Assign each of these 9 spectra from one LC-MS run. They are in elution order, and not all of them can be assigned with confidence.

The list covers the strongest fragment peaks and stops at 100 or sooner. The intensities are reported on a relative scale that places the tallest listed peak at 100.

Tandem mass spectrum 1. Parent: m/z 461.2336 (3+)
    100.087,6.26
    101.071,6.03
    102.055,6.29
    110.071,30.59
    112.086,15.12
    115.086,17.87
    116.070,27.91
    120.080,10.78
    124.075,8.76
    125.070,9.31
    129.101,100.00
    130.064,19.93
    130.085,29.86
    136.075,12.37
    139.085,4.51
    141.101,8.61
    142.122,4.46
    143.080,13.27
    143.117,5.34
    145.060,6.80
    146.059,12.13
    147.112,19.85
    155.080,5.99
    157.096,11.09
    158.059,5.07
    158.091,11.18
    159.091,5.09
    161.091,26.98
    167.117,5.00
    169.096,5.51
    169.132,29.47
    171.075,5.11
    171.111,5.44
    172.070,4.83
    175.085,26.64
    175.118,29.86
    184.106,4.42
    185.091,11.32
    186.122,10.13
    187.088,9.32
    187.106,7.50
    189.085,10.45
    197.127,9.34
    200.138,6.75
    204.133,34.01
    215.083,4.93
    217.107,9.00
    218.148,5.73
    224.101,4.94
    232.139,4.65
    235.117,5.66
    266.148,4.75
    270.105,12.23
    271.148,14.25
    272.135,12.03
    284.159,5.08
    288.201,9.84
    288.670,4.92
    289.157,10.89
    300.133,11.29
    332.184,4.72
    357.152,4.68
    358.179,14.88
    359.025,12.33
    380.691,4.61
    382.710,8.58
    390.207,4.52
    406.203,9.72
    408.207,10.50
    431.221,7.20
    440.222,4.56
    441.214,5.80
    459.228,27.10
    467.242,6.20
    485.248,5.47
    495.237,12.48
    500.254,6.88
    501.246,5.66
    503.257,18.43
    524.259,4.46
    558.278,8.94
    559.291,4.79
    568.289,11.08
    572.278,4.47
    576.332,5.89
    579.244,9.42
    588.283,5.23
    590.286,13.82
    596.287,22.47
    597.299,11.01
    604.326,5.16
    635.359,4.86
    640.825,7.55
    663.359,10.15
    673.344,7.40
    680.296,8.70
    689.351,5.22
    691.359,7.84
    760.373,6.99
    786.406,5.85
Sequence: TSGGRHPVSPW[+15.9949]GK - favoured; alternatively TSGGRHPVSP[+15.9949]WGK - outside chance
Localization is not certain.
Annotation, taking the likeliest candidate:
H immonium 110.071
R-NH3 immonium 112.086
y(1)-H2O+ 129.101
y(1)-NH3+ 130.085
y(1)+ 147.112
W immonium 159.091
a(2)+ 161.091
b(2)-H2O+ 171.075
y(2)-H2O+ 186.122
y(2)-NH3+ 187.106
b(2)+ 189.085
y(2)+ 204.133
int. PVS-H2O 266.148
int. GGR 271.148
int. PVS 284.159
int. PW[+15.9949]G 357.152
int. SGGR 358.179
y(3)+ 406.203
int. GGRH 408.207
b(9)-H2O++ 431.221
b(9)++ 440.222
b(5)-H2O+ 441.214
b(5)+ 459.228
y(4)-H2O+ 485.248
y(4)+ 503.257
a(6)+ 568.289
y(5)-H2O+ 572.278
y(5)+ 590.286
b(6)+ 596.287
y(11)++ 597.299
y(12)++ 640.825
y(6)+ 689.351
y(7)+ 786.406

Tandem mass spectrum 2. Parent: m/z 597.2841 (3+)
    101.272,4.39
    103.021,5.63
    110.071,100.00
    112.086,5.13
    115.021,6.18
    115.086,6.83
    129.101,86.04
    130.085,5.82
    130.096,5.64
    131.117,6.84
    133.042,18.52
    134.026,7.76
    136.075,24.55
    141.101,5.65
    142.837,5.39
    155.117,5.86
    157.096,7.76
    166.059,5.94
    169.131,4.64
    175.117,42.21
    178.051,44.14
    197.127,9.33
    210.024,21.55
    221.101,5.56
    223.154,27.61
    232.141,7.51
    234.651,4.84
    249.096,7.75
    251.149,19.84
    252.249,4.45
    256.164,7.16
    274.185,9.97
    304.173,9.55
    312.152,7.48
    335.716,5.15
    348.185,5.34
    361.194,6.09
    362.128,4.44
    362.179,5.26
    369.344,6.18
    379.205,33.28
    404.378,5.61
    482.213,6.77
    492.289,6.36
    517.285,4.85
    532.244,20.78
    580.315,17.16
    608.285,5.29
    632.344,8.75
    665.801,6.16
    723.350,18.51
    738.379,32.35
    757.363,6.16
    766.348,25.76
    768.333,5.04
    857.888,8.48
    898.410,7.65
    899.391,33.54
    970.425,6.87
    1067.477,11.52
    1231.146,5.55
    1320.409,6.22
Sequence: not identified

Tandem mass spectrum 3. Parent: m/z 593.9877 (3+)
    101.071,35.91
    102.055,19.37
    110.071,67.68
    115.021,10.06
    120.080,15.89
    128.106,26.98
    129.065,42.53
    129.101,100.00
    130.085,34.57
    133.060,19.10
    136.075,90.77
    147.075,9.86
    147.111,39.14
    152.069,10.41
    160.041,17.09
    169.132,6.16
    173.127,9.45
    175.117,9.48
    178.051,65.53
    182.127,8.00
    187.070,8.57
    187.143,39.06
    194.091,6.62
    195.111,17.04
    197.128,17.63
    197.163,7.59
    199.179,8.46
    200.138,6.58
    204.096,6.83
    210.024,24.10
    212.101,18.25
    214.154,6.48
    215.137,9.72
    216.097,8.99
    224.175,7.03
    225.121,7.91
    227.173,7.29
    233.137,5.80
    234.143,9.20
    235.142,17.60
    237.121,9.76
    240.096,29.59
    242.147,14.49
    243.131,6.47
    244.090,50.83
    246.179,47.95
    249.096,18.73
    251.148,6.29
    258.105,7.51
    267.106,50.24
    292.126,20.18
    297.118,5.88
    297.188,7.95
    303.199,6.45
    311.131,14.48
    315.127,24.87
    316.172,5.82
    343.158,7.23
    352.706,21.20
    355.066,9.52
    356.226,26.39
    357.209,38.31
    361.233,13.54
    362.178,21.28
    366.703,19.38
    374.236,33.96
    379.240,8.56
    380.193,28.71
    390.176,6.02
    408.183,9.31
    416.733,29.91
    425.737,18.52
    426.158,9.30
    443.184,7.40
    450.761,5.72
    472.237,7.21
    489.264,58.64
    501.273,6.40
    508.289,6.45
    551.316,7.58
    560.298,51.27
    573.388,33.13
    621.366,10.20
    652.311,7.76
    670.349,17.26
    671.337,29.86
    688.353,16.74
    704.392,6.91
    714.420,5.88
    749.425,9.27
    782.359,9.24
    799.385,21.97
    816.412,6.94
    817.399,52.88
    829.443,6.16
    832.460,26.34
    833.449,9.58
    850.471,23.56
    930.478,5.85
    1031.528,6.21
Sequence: KIHEIQTIEQAN[+0.9840]QVK - secure
Modifications: deamidation on N12
Elemental formula: C77H130N22O26
Cleavages seen: 12 of 14
Annotation:
Q immonium 101.071
E immonium 102.055
H immonium 110.071
y(1)-H2O+ 129.101
y(1)-NH3+ 130.085
y(1)+ 147.111
b(2)-H2O+ 224.175
y(2)+ 246.179
int. QAN[+0.9840] 315.127
int. N[+0.9840]QV 343.158
y(3)-H2O+ 356.226
y(3)-NH3+ 357.209
b(3)-H2O+ 361.233
int. IHE-H2O 362.178
b(6)-NH3++ 366.703
y(3)+ 374.236
b(3)+ 379.240
int. IHE 380.193
b(7)-H2O++ 416.733
b(7)++ 425.737
int. QAN[+0.9840]Q 443.184
y(4)-NH3+ 472.237
y(4)+ 489.264
b(4)+ 508.289
y(5)+ 560.298
b(5)+ 621.366
y(6)+ 688.353
b(6)+ 749.425
y(7)-H2O+ 799.385
y(7)+ 817.399
b(7)-H2O+ 832.460
b(7)-NH3+ 833.449
b(7)+ 850.471
y(8)+ 930.478
y(9)+ 1031.528

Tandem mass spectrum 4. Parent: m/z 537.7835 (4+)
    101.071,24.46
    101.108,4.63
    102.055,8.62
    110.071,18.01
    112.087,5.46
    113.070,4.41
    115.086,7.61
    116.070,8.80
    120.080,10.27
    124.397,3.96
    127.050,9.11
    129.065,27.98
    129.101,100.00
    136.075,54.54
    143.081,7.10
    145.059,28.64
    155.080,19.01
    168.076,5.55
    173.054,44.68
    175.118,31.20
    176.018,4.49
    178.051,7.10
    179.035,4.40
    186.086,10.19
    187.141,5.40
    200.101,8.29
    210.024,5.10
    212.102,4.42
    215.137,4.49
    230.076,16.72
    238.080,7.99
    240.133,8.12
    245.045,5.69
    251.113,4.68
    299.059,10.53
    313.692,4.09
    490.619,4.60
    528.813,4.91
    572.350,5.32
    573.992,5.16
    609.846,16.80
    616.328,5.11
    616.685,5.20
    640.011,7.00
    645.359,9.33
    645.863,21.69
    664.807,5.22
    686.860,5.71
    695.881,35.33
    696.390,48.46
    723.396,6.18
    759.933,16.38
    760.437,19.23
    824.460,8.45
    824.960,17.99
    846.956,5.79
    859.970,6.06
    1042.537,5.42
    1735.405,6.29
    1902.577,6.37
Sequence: DGGAGAAEKTAYVERVVAINR isolated at M+1 - secure
Modifications: none
Elemental formula: C91H151N29O31
Cleavages seen: 11 of 20
Annotation:
K immonium 101.108
E immonium 102.055
R-NH3 immonium 112.087
Y immonium 136.075
a(2)+ 145.059
b(2)+ 173.054
y(1)+ 175.118
int. GGA 186.086
int. AGA 200.101
b(3)+ 230.076
y(5)+ 572.350
y(10)++ 609.846
y(17)+++ 616.328
y(18)+++ 640.011
y(11)++ 645.359
y(11)++ 13C 645.863
y(12)++ 695.881
y(13)++ 759.933
y(13)++ 13C 760.437
y(14)++ 824.460
y(14)++ 13C 824.960
y(15)++ 859.970

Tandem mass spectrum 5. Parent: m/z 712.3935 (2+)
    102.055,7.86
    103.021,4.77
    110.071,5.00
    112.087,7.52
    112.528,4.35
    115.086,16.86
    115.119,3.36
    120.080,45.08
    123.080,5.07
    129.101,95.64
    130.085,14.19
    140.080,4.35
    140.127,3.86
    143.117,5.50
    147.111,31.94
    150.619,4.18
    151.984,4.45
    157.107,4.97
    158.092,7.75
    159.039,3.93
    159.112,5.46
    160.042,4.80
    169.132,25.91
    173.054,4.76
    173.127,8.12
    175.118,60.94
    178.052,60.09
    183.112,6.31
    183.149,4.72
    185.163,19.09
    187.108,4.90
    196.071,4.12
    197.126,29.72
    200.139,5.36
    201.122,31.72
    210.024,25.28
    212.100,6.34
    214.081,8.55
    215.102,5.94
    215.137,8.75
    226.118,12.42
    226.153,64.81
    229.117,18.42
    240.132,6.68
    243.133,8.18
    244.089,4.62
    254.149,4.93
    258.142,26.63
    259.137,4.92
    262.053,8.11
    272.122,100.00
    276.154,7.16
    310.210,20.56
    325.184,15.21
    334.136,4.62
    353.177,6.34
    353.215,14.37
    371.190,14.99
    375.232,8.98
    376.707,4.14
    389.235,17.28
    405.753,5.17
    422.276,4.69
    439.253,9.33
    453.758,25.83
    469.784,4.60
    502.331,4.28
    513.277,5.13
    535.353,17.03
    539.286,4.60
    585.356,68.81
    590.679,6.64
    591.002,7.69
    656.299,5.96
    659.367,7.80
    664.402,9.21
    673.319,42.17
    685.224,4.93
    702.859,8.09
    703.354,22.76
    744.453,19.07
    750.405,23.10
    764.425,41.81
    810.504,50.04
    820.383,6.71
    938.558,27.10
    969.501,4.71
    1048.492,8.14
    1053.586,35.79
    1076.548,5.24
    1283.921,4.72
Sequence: [+43.0058]-DLVDGAPKPVLEK - favoured
Annotation:
E immonium 102.055
y(1)-H2O+ 129.101
y(1)-NH3+ 130.085
y(1)+ 147.111
b(1)+ 159.039
int. GAP 226.118
int. DGA 244.089
y(2)-H2O+ 258.142
b(2)+ 272.122
y(2)+ 276.154
int. PVL 310.210
b(3)-H2O+ 353.177
b(3)+ 371.190
y(3)+ 389.235
y(7)++ 405.753
int. PKPV 422.276
int. PVLE 439.253
y(9)++ 469.784
int. PKPVL 535.353
y(5)+ 585.356
int. PKPVLE 664.402
y(7)+ 810.504
y(9)+ 938.558
y(10)+ 1053.586

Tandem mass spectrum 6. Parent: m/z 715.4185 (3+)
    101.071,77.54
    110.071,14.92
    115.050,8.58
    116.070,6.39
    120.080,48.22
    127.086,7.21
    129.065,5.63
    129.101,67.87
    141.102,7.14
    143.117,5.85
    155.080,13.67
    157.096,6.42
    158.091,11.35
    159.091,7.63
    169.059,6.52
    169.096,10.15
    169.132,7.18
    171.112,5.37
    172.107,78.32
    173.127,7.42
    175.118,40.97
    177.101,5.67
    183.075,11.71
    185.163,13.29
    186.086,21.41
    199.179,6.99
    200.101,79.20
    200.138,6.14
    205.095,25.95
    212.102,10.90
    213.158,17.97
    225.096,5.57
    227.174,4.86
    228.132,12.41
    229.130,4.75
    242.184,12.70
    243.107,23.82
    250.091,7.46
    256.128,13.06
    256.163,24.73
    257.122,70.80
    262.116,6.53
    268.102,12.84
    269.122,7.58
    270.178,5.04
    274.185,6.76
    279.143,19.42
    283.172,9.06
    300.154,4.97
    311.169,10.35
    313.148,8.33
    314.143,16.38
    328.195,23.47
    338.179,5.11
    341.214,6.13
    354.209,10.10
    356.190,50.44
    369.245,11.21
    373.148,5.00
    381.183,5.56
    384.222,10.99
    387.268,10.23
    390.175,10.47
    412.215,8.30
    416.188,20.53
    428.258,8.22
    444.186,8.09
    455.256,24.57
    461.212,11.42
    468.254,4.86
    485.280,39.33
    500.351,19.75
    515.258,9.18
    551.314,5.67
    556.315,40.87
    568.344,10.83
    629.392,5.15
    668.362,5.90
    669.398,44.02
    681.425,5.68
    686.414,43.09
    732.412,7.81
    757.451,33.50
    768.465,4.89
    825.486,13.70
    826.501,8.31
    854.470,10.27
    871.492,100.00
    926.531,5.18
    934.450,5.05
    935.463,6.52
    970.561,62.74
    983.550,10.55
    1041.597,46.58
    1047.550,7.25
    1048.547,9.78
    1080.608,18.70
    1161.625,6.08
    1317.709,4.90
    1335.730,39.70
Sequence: [+57.0215]-AAGVVLLKPASPGTGVIAGGPVR - probable
Modifications: carbamidomethylation on the N-terminus
Elemental formula: C96H166N28O27
Cleavages seen: 19 of 22
Annotation:
a(1)+ 101.071
int. GG 115.050
int. PG-CO 127.086
b(1)+ 129.065
int. GV-CO 129.101
int. PA-CO 141.102
int. PG 155.080
int. GV 157.096
y(1)-NH3+ 158.091
int. PA 169.096
a(2)+ 172.107
y(1)+ 175.118
int. VL-CO 185.163
int. AGG 186.086
int. LL-CO 199.179
b(2)+ 200.101
int. GGP 212.102
int. VL 213.158
int. LL 227.174
int. AGV 228.132
a(3)+ 229.130
int. LK 242.184
int. PAS 256.128
int. GVV 256.163
b(3)+ 257.122
int. GVI 270.178
y(2)+ 274.185
int. GGPV 311.169
int. ASPG 313.148
a(4)+ 328.195
b(4)-H2O+ 338.179
int. GVIA 341.214
y(3)-NH3+ 354.209
b(4)+ 356.190
int. GVVL 369.245
int. KPAS 384.222
int. PGTGV 412.215
y(4)+ 428.258
b(5)+ 455.256
y(5)-NH3+ 468.254
y(5)+ 485.280
y(6)+ 556.315
b(6)+ 568.344
y(15)++ 668.362
y(7)+ 669.398
b(7)+ 681.425
y(16)++ 732.412
y(8)+ 768.465
y(9)+ 825.486
y(10)+ 926.531
y(11)+ 983.550
y(12)+ 1080.608
y(15)-H2O+ 1317.709
y(15)+ 1335.730

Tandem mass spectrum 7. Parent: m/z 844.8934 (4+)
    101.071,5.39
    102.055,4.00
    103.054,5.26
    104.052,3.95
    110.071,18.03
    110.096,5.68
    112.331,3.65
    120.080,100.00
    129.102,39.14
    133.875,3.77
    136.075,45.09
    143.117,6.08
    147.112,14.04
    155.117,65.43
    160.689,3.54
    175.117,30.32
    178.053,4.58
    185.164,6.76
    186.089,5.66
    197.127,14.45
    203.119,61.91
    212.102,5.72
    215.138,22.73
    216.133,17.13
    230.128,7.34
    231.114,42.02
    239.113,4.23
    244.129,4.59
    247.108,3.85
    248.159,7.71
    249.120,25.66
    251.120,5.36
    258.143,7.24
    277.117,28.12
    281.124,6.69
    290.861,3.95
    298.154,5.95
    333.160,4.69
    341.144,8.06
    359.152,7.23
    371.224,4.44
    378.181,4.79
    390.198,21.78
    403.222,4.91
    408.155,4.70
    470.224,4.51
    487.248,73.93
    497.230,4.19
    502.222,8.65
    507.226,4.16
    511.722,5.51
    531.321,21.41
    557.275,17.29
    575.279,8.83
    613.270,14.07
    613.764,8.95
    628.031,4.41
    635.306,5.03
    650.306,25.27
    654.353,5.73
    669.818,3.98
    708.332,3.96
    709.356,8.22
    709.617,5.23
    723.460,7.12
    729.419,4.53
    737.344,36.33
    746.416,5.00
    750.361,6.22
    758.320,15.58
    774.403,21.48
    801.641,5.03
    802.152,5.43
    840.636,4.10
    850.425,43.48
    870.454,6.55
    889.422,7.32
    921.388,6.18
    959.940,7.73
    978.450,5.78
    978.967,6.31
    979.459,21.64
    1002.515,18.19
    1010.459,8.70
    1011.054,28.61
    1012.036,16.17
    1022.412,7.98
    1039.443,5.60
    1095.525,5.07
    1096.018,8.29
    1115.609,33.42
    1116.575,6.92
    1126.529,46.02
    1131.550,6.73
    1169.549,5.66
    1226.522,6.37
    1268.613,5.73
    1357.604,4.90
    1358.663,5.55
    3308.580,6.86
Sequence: QFDGRGNYTFGLTEQVM[+15.9949]FHEIDQDKIDR isolated at M+1 - favoured; alternatively Q[+0.9840]FDGRGNYTFGLTEQVM[+15.9949]FHEIDQDKIDR - outside chance
Either deamidation, or the instrument picked a heavier isotope.
Annotation, taking the likeliest candidate:
a(1)+ 101.071
E immonium 102.055
M immonium 104.052
H immonium 110.071
F immonium 120.080
Y immonium 136.075
y(1)+ 175.117
int. TEQ-H2O 341.144
int. TEQ 359.152
y(3)+ 403.222
b(9)-NH3++ 511.722
y(4)+ 531.321
y(9)-H2O++ 557.275
b(11)-H2O++ 613.270
b(11)-NH3++ 613.764
b(12)-H2O++ 669.818
y(11)++ 708.332
b(7)-NH3+ 758.320
y(6)+ 774.403
y(7)+ 889.422
b(8)-NH3+ 921.388
y(15)++ 959.940
y(8)+ 1002.515
y(16)++ 1010.459
b(9)-NH3+ 1022.412
b(9)+ 1039.443
y(18)++ 1095.525
y(18)++ 13C 1096.018
y(9)+ 1131.550
b(11)-NH3+ 1226.522
y(10)+ 1268.613

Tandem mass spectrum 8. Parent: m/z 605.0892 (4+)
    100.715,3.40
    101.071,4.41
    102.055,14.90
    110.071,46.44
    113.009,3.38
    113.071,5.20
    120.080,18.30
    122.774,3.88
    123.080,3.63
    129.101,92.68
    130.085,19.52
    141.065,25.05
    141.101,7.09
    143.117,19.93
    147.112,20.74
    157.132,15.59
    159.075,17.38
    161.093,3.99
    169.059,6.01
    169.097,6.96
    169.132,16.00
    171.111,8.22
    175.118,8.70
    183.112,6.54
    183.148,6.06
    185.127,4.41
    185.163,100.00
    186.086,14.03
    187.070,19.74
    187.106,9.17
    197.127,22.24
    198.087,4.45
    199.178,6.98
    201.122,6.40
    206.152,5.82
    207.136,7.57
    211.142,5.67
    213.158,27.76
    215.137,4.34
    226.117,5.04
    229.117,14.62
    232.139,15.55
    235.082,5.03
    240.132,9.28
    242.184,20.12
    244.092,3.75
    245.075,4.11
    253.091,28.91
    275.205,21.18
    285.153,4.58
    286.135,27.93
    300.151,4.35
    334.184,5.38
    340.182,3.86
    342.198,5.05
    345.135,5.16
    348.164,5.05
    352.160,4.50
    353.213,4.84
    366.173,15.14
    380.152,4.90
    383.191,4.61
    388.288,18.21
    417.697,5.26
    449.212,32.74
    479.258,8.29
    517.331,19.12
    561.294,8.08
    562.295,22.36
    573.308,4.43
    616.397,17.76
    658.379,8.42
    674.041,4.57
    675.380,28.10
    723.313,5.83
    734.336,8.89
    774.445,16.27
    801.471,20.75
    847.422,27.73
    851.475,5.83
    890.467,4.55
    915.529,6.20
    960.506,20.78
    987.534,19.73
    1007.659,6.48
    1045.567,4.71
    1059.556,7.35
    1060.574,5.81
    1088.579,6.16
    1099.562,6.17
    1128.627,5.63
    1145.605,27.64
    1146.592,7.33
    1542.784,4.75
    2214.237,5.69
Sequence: IVADVPVHDLLVGTGEGQVELKK isolated at M+1 - probable
Modifications: none
Elemental formula: C108H182N28O34
Cleavages seen: 10 of 22
Annotation:
Q immonium 101.071
E immonium 102.055
H immonium 110.071
y(1)-H2O+ 129.101
y(1)-NH3+ 130.085
y(1)+ 147.112
a(2)+ 185.163
b(2)+ 213.158
int. GEG 244.092
y(2)+ 275.205
int. GQV 285.153
int. VAD 286.135
int. PVH 334.184
int. DLL 342.198
int. GTGE 345.135
int. VHD 352.160
int. HDL 366.173
int. ADVP 383.191
y(3)+ 388.288
int. PVHD 449.212
int. HDLL 479.258
y(4)+ 517.331
int. PVHDL 562.295
y(11)++ 573.308
y(5)+ 616.397
int. PVHDLL 675.380
y(7)+ 801.471
y(9)+ 987.534
y(10)+ 1088.579
y(11)+ 1145.605

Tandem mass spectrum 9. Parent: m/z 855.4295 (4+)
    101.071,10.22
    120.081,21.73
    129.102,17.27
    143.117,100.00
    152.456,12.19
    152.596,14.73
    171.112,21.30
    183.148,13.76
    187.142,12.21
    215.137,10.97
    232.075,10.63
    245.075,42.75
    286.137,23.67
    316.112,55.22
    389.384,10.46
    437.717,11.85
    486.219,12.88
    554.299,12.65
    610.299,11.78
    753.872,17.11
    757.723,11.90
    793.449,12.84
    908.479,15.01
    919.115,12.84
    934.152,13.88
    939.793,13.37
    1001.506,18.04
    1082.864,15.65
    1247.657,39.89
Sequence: AVDEAIPEPERDVDKPFLM[+15.9949]PIEDVFTITGR isolated at M+3 - uncertain
Annotation:
F immonium 120.081
a(2)+ 143.117
b(2)+ 171.112
int. TI-CO 187.142
int. TI 215.137
int. DE 245.075
b(3)+ 286.137
int. DEA 316.112
b(5)+ 486.219
y(7)+ 793.449
y(8)+ 908.479
y(24)+++ 939.793
y(11)+ 1247.657

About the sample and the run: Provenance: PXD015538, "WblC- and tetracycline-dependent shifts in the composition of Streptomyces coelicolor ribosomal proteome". The sample comes from Streptomyces coelicolor A3(2). YEME cultures treated with 0.25 µg/ml tetracycline for 2 h; 70S ribosomes purified by sucrose gradient, urea denatured, reduced, alkylated, trypsin digested, C18 cleaned; nanoLC C18 100 min gradient, Q Exactive HCD, label-free quantification in MaxQuant. Sample conditions: strain: A3(2); material: 70S ribosome fraction; genotype: wblC deletion mutant; treatment: tetracycline; dose: 0.25 µg/ml; time: 2 h. Peptides were generated by digestion with trypsin. Fragmentation by HCD; spectra measured on Q Exactive.